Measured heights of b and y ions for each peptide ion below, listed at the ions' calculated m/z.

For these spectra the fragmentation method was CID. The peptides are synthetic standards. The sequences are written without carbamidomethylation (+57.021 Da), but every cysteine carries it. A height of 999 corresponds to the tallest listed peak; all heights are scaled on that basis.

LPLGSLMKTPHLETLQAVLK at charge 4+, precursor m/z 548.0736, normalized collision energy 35
180.136[1] <y3++>
211.144[22] <b2+>
260.197[7] <y2+>
279.684[2] <y5++>
324.228[5] <b3+>
336.226[3] <y6++>
359.265[5] <y3+>
381.250[3] <b4+>
392.558[21] <b11+++>
416.915[8] <y11+++>
420.754[4] <b8++>
430.253[33] <b12+++>
430.302[33] <y4+>
450.598[4] <y12+++>
451.271[5] <y8++>
468.282[5] <b5+>
471.278[5] <b9++>
473.267[95] <b13+++>
493.296[9] <y13+++>
506.950[17] <b14+++>
507.813[21] <y9++>
519.804[999] <b10++>
536.976[9] <y14+++>
558.361[16] <y5+>
574.671[9] <y15+++>
576.343[13] <y10++>
581.366[10] <b6+>
587.331[10] <b16+++>
588.334[63] <b11++>
603.682[17] <y16+++>
611.010[6] <b17+++>
622.689[88] <y17+++>
624.869[14] <y11++>
644.033[7] <b18+++>
644.876[6] <b12++>
671.445[15] <y6+>
675.393[15] <y12++>
692.734[914] <y19+++>
709.397[8] <b13++>
712.406[8] <b7+>
739.440[22] <y13++>
759.921[6] <b14++>
772.493[36] <y7+>
804.961[17] <y14++>
816.463[11] <b15++>
840.501[2] <b8+>
861.503[8] <y15++>
880.492[6] <b16++>
901.535[19] <y8+>
905.019[2] <y16++>
916.011[15] <b17++>
933.529[18] <y17++>
941.549[1] <b9+>
965.545[15] <b18++>
1014.619[5] <y9+>
1038.598[1] <y19++>
1038.602[1] <b10+>
1151.678[1] <y10+>
1248.731[1] <y11+>
1349.779[1] <y12+>
1417.787[1] <b13+>

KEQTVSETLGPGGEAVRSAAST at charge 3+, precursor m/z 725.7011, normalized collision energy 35
207.098[9] <y2+>
244.129[1] <b4++>
258.145[2] <b2+>
278.135[14] <y3+>
337.179[1] <b6++>
346.190[1] <y7++>
349.172[3] <y4+>
381.709[2] <y8++>
386.203[7] <b3+>
436.204[18] <y5+>
446.230[1] <y9++>
452.225[7] <b8++>
474.741[4] <y10++>
487.251[5] <b4+>
503.252[1] <y11++>
508.767[14] <b9++>
537.277[24] <b10++>
551.778[93] <y12++>
580.289[60] <y13++>
586.320[73] <b5+>
592.305[87] <y6+>
614.314[23] <b12++>
636.831[19] <y14++>
642.825[26] <b13++>
673.352[22] <b6+>
691.373[52] <y7+>
707.346[40] <b14++>
742.865[57] <b15++>
751.876[4] <y16++>
762.410[55] <y8+>
792.399[110] <b16++>
795.392[89] <y17++>
802.394[16] <b7+>
844.926[1] <y18++>
870.450[217] <b17++>
891.453[19] <y9+>
895.450[4] <y19++>
903.442[21] <b8+>
913.966[64] <b18++>
948.474[22] <y10+>
949.484[657] <b19++>
959.479[3] <y20++>
985.003[999] <b20++>
1005.496[11] <y11+>
1016.526[87] <b9+>
1024.000[4] <y21++>
1028.519[183] <b21++>
1073.547[98] <b10+>
1102.549[35] <y12+>
1159.570[33] <y13+>
1170.600[1] <b11+>
1227.622[3] <b12+>
1272.654[1] <y14+>
1284.643[2] <b13+>
1373.702[1] <y15+>
1413.686[1] <b14+>
1484.723[1] <b15+>
1583.791[1] <b16+>
1589.777[1] <y17+>

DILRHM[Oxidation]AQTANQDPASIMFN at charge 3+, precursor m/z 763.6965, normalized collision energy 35
229.118[13] <b2+>
280.129[76] <y2+>
318.185[3] <b5++>
342.202[11] <b3+>
411.170[51] <y3+>
427.221[12] <b7++>
491.250[27] <b8++>
498.303[8] <b4+>
524.254[31] <y4+>
577.293[61] <b10++>
611.286[61] <y5+>
634.314[46] <b11++>
635.362[50] <b5+>
682.323[56] <y6+>
698.344[341] <b12++>
755.857[463] <b13++>
779.376[60] <y7+>
782.398[31] <b6+>
804.383[24] <b14++>
839.902[92] <b15++>
853.435[25] <b7+>
883.418[107] <b16++>
894.403[50] <y8+>
896.393[28] <y16++>
939.960[536] <b17++>
974.444[35] <y17++>
981.493[29] <b8+>
1005.480[999] <b18++>
1030.986[47] <y18++>
1079.014[591] <b19++>
1082.541[17] <b9+>
1087.528[11] <y19++>
1136.504[22] <y10+>
1153.578[12] <b10+>
1207.541[8] <y11+>
1267.621[3] <b11+>
1308.589[3] <y12+>
1395.680[6] <b12+>
1510.707[2] <b13+>

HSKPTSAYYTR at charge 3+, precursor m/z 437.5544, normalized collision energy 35
175.119[116] <y1+>
177.100[2] <b3++>
220.119[17] <y3++>
225.098[95] <b2+>
276.150[254] <b5++>
276.167[254] <y2+>
301.650[432] <y4++>
319.666[63] <b6++>
337.169[327] <y5++>
353.193[59] <b3+>
355.185[134] <b7++>
439.230[22] <y3+>
450.246[10] <b4+>
479.735[135] <y8++>
518.248[56] <b9++>
543.783[82] <y9++>
551.294[95] <b5+>
587.299[422] <y10++>
602.293[999] <y4+>
638.326[30] <b6+>
673.330[399] <y5+>
709.363[58] <b7+>
760.362[251] <y6+>
861.410[30] <y7+>
872.426[11] <b8+>
958.463[133] <y8+>